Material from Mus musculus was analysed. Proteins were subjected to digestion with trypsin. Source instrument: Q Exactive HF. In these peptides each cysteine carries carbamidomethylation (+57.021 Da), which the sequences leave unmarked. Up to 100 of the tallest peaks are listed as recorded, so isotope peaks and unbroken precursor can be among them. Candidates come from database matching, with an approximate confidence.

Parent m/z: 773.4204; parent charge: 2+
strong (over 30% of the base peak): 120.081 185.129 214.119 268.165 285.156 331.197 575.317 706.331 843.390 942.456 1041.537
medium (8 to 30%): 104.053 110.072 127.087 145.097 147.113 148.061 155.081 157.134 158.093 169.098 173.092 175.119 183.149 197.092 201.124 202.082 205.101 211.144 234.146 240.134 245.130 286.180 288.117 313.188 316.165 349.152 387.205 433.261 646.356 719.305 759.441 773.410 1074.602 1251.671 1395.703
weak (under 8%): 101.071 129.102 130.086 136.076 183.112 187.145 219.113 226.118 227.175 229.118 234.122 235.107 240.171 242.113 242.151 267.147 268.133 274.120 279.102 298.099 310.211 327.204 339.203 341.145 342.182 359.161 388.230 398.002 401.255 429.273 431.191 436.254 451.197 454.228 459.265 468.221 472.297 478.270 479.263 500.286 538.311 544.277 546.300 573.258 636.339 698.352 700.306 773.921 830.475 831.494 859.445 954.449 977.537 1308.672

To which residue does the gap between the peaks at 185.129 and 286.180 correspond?
For a gap of 101.051, the match is threonine (T), with residue mass 101.048.

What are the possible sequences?
LATADPFALAPFPSK, very strong

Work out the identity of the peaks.
120.081 Imm-F, 129.102 y1-H2O, 130.086 y1-NH3, 147.113 y1, 157.134 a2, 185.129 b2, 234.146 y2, 268.165 b3-H2O, 286.180 b3, 288.117 internal-TAD, 313.188 y3-H2O, 316.165 internal-PFA, 331.197 y3, 339.203 b4-H2O, 342.182 internal-PFP, 431.191 internal-ADPF, 454.228 b5-H2O, 478.270 y4, 500.286 internal-PFALA, 575.317 y5, 646.356 y6, 698.352 b7-H2O, 759.441 y7, 830.475 y8, 977.537 y9, 1074.602 y10

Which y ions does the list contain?
y1, y2, y3, y4, y5, y6, y7, y8, y9 and y10.

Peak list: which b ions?
b2 and b3.

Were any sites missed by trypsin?
No site was missed.